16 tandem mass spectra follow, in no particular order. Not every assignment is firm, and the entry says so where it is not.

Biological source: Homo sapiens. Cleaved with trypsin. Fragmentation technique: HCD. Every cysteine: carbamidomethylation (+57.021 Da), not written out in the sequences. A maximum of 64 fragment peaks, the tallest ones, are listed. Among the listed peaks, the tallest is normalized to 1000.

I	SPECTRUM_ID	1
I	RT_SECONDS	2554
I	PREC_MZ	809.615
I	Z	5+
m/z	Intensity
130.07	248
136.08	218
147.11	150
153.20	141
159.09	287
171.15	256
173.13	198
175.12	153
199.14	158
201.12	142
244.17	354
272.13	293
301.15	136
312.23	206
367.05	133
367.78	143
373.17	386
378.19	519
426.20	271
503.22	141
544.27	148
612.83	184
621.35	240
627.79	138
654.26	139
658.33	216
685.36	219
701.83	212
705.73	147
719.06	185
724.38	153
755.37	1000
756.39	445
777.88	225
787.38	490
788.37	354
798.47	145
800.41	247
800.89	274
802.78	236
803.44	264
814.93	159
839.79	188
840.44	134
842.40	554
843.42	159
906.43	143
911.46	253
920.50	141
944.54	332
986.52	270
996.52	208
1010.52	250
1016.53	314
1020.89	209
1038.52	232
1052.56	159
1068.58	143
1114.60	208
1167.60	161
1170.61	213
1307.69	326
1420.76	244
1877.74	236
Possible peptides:
  GDVTAQIALQPALKFNGGGHINHSIFWTNLSPNGGGEPK with an M+1 precursor 45%
  GDVTAQIALQPALKFN[Deamidated]GGGHINHSIFWTNLSPNGGGEPK 30%
  GDVTAQIALQPALKFNGGGHINHSIFWTN[Deamidated]LSPNGGGEPK 5%
  GDVTAQIALQPALKFNGGGHIN[Deamidated]HSIFWTNLSPNGGGEPK 5%
Matched peaks, assuming the first:
147.11: y1
244.17: y2
544.27: y6
658.33: y7
755.37: y8
378.19: y8++
842.40: y9
272.13: b3
373.17: b4
685.36: b7
756.39: b8
1170.61: b23++
800.41: y15-NH3++
843.42: y16-H2O++
426.20: b5-H2O
911.46: b19-NH3++
301.15: TAQ internal
159.09: immonium W

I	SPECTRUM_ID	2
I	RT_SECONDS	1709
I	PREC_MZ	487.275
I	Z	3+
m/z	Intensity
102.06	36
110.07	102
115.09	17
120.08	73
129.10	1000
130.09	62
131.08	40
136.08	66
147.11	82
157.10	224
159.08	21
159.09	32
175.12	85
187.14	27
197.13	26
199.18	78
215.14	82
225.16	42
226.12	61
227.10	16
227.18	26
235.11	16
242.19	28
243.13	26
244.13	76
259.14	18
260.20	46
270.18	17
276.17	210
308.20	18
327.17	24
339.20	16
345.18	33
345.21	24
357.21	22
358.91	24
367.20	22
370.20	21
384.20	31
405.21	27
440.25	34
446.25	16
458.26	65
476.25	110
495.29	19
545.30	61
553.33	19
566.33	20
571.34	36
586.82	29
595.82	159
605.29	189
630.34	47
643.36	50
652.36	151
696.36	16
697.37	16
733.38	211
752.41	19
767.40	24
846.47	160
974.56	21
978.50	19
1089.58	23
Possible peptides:
  [Carbamyl]-ILTDKLKEAETR 99%
Matched peaks:
175.12: y1
276.17: y2
405.21: y3
476.25: y4
605.29: y5
733.38: y6
367.20: y6++
846.47: y7
974.56: y8
1089.58: y9
545.30: y9++
595.82: y10++
652.36: y11++
157.10: b1
270.18: b2
643.36: b11++
259.14: y2-NH3
586.82: y10-H2O++
129.10: a1
242.19: a2
187.14: LT-CO internal
197.13: LT-H2O internal
215.14: LT internal
244.13: DK internal
327.17: TDK-H2O internal
345.18: TDK internal
357.21: DKL internal
458.26: LTDK internal
102.06: immonium E

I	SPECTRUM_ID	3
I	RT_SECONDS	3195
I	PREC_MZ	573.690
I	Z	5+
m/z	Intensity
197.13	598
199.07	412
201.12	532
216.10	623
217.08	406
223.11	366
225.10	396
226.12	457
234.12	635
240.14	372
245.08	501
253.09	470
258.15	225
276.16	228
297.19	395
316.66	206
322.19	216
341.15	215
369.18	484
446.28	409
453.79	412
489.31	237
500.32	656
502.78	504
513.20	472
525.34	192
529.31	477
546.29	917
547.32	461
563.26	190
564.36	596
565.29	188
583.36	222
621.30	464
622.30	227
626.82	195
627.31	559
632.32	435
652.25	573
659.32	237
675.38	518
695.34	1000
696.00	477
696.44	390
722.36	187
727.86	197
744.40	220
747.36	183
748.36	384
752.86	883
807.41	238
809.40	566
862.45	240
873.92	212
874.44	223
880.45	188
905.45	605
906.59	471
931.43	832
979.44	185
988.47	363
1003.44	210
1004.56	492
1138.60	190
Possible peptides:
  KLGFTQSQIDEIDHDYERDGLKEK 90%
Matched peaks:
276.16: y2
626.82: y10++
695.34: y11++
752.86: y12++
809.40: y13++
873.92: y14++
931.43: y15++
621.30: y15+++
446.28: b4
547.32: b5
675.38: b6
258.15: y2-H2O
979.44: y16-NH3++
529.31: b5-H2O
744.40: b7-H2O

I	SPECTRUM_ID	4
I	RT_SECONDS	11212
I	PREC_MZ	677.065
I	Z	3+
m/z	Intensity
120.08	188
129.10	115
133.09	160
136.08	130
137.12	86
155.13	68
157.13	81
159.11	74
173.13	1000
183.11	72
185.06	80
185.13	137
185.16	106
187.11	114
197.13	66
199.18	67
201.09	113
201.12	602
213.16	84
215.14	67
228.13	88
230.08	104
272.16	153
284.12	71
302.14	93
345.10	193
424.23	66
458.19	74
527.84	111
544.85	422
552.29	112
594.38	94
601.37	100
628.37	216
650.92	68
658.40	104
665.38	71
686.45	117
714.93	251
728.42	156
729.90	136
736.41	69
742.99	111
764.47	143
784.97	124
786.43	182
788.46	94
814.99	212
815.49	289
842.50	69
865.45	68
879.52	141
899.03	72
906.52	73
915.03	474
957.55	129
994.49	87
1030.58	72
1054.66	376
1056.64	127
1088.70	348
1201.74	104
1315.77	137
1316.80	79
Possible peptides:
  SLAETVLNFPLDKSLLLR 90%
Matched peaks:
1054.66: y9
527.84: y9++
1201.74: y10
601.37: y10++
1315.77: y11
658.40: y11++
714.93: y12++
764.47: y13++
814.99: y14++
879.52: y15++
915.03: y16++
201.12: b2
272.16: b3
906.52: y16-NH3++
183.11: b2-H2O
173.13: a2
157.13: LA-CO internal
185.13: LA internal
185.16: VL-CO internal
201.09: AE internal
213.16: VL internal
228.13: LN internal
284.12: AET-H2O internal
302.14: AET internal
120.08: immonium F
815.49: y14++ M+1

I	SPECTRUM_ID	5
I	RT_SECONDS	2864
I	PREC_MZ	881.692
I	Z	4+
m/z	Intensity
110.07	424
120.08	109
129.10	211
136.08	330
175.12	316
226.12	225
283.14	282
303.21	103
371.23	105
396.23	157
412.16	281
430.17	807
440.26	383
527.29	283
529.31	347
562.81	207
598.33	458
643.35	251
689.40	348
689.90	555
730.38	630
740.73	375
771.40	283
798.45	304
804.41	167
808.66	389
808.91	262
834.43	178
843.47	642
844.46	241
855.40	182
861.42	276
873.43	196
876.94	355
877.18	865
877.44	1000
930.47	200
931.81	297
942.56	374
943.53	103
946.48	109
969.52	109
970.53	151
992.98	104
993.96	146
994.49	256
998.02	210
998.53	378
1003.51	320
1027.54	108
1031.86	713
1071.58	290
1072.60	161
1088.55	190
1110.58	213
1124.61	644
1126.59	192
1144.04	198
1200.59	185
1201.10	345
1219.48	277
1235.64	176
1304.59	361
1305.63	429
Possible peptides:
  EYHPDKNPNAGDKFKEISFAYEVLSNPEKR with an M+1 precursor 85%
Matched peaks:
175.12: y1
303.21: y2
529.31: y4
643.35: y5
730.38: y6
843.47: y7
1071.58: y9
1031.86: y27+++
430.17: b3
527.29: y9-H2O++
412.16: b3-H2O
876.94: parent-H2O++++
877.18: parent-NH3++++
283.14: PNA internal
371.23: KEI internal
110.07: immonium H
120.08: immonium F
136.08: immonium Y
877.44: parent-NH3++++ M+1

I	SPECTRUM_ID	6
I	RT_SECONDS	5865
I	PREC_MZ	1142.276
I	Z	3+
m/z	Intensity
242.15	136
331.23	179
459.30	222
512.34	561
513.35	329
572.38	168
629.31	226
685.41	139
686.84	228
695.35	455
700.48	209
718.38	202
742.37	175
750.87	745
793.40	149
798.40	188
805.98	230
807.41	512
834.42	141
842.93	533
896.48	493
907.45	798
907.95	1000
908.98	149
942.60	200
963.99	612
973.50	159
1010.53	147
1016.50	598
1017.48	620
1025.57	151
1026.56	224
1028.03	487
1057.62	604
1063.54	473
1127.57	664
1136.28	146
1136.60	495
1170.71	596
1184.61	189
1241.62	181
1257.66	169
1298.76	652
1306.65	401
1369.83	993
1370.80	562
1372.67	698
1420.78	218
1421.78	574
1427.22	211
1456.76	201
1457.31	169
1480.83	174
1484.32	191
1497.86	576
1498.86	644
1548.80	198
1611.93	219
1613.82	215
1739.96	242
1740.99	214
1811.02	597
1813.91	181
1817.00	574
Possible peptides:
  RKLDGETTDLQDQIAELQAQ[Deamidated]IDELKLQLAK 60%
  RKLDGETTDLQDQIAELQAQIDELKLQLAK with an M+1 precursor 40%
Matched peaks, assuming the first:
331.23: y3
459.30: y4
572.38: y5
700.48: y6
942.60: y8
1057.62: y9
1170.71: y10
1370.80: y12
1498.86: y13
1611.93: y14
1740.99: y15
1456.76: y26++
1016.50: b9
1257.66: b11
1372.67: b12
686.84: b12++
750.87: b13++
1613.82: b14
807.41: b14++
842.93: b15++
1813.91: b16
907.45: b16++
963.99: b17++
1028.03: b18++
1063.54: b19++
1184.61: b21++
1306.65: b23++
1427.22: b25++
1480.83: y13-H2O
742.37: b13-NH3++
798.40: b14-H2O++
834.42: b15-NH3++
1136.28: parent-H2O+++
1136.60: parent-NH3+++
242.15: LQ internal
907.95: b16++ M+1

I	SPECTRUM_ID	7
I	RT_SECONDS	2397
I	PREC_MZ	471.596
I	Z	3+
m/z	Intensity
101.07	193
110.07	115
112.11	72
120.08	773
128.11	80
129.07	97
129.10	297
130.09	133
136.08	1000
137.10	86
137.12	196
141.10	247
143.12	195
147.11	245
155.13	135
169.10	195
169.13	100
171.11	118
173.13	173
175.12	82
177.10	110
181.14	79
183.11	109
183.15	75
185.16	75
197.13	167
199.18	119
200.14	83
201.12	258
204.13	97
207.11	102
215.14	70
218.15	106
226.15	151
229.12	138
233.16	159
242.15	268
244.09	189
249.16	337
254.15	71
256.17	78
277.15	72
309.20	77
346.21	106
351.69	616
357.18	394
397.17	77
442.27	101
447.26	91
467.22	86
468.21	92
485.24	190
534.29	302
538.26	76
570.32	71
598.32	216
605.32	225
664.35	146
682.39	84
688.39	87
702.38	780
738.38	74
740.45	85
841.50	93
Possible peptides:
  GALQN[Deamidated]IIPASTGAAK 70%
  GALQ[Deamidated]NIIPASTGAAK 30%
Too few site-determining ions to place the modification firmly.
Matched peaks, assuming the first:
147.11: y1
218.15: y2
346.21: y4
447.26: y5
534.29: y6
605.32: y7
702.38: y8
351.69: y8++
129.07: b2
242.15: b3
485.24: b5
598.32: b6
129.10: y1-H2O
130.09: y1-NH3
200.14: y2-H2O
201.12: y2-NH3
467.22: b5-H2O
468.21: b5-NH3
101.07: a2
570.32: a6
357.18: LQN[Deamidated] internal

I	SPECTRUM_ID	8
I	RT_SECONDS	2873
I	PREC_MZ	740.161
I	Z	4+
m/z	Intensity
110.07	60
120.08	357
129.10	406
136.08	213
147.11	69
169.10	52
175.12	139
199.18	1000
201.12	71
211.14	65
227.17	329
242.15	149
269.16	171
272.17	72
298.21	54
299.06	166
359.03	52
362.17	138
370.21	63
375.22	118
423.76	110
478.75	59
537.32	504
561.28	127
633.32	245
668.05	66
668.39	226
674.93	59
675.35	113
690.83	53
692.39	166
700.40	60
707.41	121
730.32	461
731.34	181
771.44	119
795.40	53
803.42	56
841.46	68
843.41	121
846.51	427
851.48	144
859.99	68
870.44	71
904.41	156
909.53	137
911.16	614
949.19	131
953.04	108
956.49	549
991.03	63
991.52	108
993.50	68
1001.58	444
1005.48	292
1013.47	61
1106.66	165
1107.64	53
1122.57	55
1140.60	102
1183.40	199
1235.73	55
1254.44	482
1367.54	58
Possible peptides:
  LIGRTWNDPSVQQDIKFLPFKVVEK 90%
Matched peaks:
147.11: y1
375.22: y3
846.51: y7
423.76: y7++
1106.66: y9
859.99: y14++
909.53: y15++
953.04: y16++
1001.58: y17++
668.05: y17+++
911.16: y23+++
227.17: b2
841.46: b7
956.49: b8
478.75: b8++
1140.60: b10
129.10: y1-H2O
851.48: y14-NH3++
1122.57: b10-H2O
675.35: b12-H2O++
991.03: b17-H2O++
991.52: b17-NH3++
199.18: a2
211.14: LP internal
700.40: PFKVVE internal
120.08: immonium F

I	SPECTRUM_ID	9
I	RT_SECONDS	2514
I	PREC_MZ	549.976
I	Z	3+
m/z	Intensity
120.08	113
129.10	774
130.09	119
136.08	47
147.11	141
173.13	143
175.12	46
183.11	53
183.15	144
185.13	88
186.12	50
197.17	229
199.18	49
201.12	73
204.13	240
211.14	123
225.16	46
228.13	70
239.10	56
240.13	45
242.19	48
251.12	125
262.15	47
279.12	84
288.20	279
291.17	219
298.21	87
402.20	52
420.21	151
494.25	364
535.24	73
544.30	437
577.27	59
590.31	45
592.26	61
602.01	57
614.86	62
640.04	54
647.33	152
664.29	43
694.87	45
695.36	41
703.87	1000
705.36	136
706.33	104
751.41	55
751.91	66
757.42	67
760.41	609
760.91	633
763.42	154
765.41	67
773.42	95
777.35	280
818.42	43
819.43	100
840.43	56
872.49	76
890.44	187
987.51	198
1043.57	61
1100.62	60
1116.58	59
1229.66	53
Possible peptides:
  KILNLRVFEDESGK 99%
Matched peaks:
147.11: y1
204.13: y2
291.17: y3
420.21: y4
535.24: y5
664.29: y6
590.31: y10++
647.33: y11++
703.87: y12++
760.41: y13++
242.19: b2
614.86: b10++
751.41: b13++
129.10: y1-H2O
130.09: y1-NH3
186.12: y2-H2O
402.20: y4-H2O
695.36: y12-NH3++
225.16: b2-NH3
544.30: parent-NH3+++
120.08: immonium F
751.91: b13++ M+1
760.91: y13++ M+1

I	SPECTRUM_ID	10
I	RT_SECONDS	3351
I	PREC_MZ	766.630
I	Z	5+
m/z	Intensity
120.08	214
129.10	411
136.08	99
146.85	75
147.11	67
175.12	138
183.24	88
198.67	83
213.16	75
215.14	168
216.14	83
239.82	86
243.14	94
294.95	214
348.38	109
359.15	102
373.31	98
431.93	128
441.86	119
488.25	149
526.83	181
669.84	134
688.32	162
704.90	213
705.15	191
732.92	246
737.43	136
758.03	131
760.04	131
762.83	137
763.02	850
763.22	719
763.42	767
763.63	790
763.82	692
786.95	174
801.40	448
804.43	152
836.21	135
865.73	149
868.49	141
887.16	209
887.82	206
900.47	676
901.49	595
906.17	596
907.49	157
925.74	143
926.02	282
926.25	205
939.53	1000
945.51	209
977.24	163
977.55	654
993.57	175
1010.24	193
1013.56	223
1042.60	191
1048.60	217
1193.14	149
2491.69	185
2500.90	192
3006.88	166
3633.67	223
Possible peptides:
  KSDIDEIVLVGGSTRIPKIQQLVKEFFNGKEPSR with an M+1 precursor 90%
Matched peaks:
175.12: y1
488.25: y4
669.84: y11++
887.16: y23+++
906.17: y24+++
216.14: b2
688.32: b6
801.40: b7
900.47: b8
1013.56: b9
762.83: parent-H2O^5
763.02: parent-NH3^5
120.08: immonium F
763.22: parent-NH3^5 M+1
763.42: parent-NH3^5 M+2

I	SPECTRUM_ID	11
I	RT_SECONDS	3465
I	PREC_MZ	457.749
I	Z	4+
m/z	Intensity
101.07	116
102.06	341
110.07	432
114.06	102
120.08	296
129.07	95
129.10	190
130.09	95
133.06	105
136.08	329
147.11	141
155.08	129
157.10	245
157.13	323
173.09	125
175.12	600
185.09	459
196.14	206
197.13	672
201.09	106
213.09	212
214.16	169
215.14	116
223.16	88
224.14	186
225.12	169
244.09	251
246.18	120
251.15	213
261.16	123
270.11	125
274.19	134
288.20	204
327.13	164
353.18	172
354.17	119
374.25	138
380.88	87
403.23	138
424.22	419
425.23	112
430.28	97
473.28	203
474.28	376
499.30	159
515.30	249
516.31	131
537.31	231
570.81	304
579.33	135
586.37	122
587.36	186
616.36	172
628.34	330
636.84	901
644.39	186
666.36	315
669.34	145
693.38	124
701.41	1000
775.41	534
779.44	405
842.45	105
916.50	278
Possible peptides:
  QLEAIDQLHLEYAKR with an M+1 precursor 90%
Matched peaks:
175.12: y1
374.25: y3
537.31: y4
666.36: y5
779.44: y6
916.50: y7
515.30: y8++
579.33: y9++
636.84: y10++
693.38: y11++
570.81: y9-NH3++
224.14: b2-H2O
225.12: b2-NH3
353.18: b3-H2O
354.17: b3-NH3
424.22: b4-H2O
101.07: a1
214.16: a2
102.06: immonium E
110.07: immonium H
136.08: immonium Y

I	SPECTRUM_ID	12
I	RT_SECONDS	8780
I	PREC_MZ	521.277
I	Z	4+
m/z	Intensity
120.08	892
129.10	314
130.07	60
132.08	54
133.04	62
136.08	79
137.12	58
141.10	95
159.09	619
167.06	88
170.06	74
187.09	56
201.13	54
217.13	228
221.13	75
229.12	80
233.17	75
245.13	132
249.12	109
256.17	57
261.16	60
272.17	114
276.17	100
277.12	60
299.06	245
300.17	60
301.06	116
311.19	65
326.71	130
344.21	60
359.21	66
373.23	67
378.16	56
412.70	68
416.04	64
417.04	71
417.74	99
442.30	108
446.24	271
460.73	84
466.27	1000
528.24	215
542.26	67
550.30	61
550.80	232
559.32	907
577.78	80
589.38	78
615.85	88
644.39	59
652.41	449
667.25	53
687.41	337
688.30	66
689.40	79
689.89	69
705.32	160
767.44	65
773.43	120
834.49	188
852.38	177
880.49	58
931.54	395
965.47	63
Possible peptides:
  FKEANN[Deamidated]FLWPFKLSSPR 55%
  FKEAN[Deamidated]NFLWPFKLSSPR 45%
Too few site-determining ions to place the modification firmly.
Matched peaks, assuming the first:
272.17: y2
359.21: y3
446.24: y4
559.32: y5
687.41: y6
344.21: y6++
834.49: y7
417.74: y7++
931.54: y8
466.27: y8++
311.19: y8+++
615.85: y10++
276.17: b2
705.32: b6
852.38: b7
965.47: b8
550.30: y9-H2O++
550.80: y9-NH3++
688.30: b6-NH3
201.13: LS internal
217.13: PF-CO internal
233.17: FL-CO internal
245.13: PF internal
261.16: FL internal
300.17: LW internal
373.23: PFK internal
120.08: immonium F
159.09: immonium W

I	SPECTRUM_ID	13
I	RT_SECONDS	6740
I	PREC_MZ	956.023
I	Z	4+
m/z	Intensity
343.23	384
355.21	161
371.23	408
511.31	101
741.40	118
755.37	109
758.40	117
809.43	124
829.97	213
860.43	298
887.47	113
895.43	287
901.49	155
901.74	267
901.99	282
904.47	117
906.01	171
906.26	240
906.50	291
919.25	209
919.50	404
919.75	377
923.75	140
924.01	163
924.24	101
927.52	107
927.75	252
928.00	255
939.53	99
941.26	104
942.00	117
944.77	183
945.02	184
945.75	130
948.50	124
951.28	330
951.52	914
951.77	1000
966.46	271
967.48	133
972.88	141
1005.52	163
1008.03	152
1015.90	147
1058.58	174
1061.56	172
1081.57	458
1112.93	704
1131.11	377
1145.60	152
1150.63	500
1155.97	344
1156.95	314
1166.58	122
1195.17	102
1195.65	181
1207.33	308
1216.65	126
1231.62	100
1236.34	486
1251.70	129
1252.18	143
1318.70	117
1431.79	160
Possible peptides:
  ISGLIYEETRGVLKVFLENVIRDAVTYTEHAKR with an M+1 precursor 90%
Matched peaks:
511.31: y4
741.40: y6
904.47: y7
1005.52: y8
1008.03: y17++
1081.57: y18++
1131.11: y19++
1195.17: y20++
1251.70: y21++
1058.58: y27+++
1112.93: y28+++
1150.63: y29+++
1207.33: y31+++
1236.34: y32+++
371.23: b4
1318.70: b12
1431.79: b13
829.97: b15++
972.88: b26+++
758.40: b7-H2O
1145.60: b10-NH3
343.23: a4
951.28: parent-H2O++++
951.52: parent-NH3++++
951.77: parent-NH3++++ M+1

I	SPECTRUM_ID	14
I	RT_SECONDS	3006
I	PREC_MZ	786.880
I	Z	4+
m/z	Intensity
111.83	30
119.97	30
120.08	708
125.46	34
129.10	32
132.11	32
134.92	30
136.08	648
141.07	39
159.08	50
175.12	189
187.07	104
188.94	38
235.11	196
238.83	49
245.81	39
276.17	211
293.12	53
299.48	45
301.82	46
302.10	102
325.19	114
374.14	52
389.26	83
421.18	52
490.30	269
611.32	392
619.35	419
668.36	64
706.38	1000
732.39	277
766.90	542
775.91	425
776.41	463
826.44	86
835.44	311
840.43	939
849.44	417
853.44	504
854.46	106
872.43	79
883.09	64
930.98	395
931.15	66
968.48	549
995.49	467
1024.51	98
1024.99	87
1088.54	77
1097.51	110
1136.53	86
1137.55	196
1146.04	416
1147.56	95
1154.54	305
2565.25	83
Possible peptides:
  ALSSQHQARIEIESFYEGEDFSETLTR with an M+1 precursor 90%
Matched peaks:
175.12: y1
276.17: y2
389.26: y3
490.30: y4
619.35: y5
706.38: y6
853.44: y7
968.48: y8
1097.51: y9
1154.54: y10
611.32: b11++
732.39: b13++
775.91: b14++
849.44: b15++
930.98: b16++
995.49: b17++
1088.54: b19++
1146.04: b20++
835.44: y7-H2O
1136.53: y10-H2O
766.90: b14-H2O++
840.43: b15-H2O++
1137.55: b20-NH3++
159.08: EG-CO internal
187.07: EG internal
235.11: SF internal
293.12: YE internal
302.10: GED internal
120.08: immonium F
136.08: immonium Y
776.41: b14++ M+1

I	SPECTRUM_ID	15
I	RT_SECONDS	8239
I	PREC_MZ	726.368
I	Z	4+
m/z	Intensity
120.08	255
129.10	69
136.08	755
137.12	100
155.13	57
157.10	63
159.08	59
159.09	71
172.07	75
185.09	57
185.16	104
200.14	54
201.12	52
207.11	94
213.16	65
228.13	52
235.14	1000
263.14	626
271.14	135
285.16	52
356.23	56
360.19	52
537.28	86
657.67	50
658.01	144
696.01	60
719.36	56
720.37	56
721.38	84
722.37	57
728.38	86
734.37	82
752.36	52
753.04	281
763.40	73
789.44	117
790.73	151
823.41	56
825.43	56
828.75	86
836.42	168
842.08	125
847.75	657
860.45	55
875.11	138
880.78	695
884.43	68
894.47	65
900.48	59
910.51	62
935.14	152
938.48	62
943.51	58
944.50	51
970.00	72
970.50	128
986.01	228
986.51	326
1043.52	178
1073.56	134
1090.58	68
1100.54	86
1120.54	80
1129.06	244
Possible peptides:
  VYVGNLGNN[Deamidated]GNKTELERAFGYYGPLR 80%
  VYVGNLGN[Deamidated]NGNKTELERAFGYYGPLR 15%
Too few site-determining ions to place the modification firmly.
Matched peaks, assuming the first:
825.43: y7
1043.52: y9
721.38: y12++
836.42: y14++
900.48: y15++
986.01: y17++
657.67: y17+++
696.01: y18+++
1100.54: y19++
1129.06: y20++
753.04: y20+++
790.73: y21+++
828.75: y22+++
847.75: y23+++
880.78: y24+++
935.14: y25+++
263.14: b2
1120.54: y20-NH3++
235.14: a2
129.10: VG-CO internal
157.10: VG internal
172.07: GN internal
200.14: NL-CO internal
228.13: NL internal
271.14: VGN internal
285.16: GNL internal
120.08: immonium F
136.08: immonium Y
986.51: y17++ M+1

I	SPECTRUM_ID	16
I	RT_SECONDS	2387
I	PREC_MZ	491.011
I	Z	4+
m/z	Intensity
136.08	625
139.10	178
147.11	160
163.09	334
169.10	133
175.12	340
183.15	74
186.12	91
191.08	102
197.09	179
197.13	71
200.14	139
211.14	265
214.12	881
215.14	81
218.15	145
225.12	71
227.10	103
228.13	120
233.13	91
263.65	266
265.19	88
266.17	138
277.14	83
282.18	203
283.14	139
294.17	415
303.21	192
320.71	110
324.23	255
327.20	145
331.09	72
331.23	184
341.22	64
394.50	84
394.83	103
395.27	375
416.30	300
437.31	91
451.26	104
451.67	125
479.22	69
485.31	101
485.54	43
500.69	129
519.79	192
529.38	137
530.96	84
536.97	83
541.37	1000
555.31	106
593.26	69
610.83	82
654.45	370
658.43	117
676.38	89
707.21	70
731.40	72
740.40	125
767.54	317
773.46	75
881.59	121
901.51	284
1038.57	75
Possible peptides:
  [Carbamyl]-FYKELQAHGADELLKR 99%
Matched peaks:
175.12: y1
303.21: y2
416.30: y3
529.38: y4
265.19: y4++
658.43: y5
773.46: y6
901.51: y8
451.26: y8++
1038.57: y9
519.79: y9++
555.31: y10++
740.40: y13++
191.08: b1
200.14: y3-NH3++
320.71: y5-H2O++
731.40: y13-H2O++
163.09: a1
136.08: immonium Y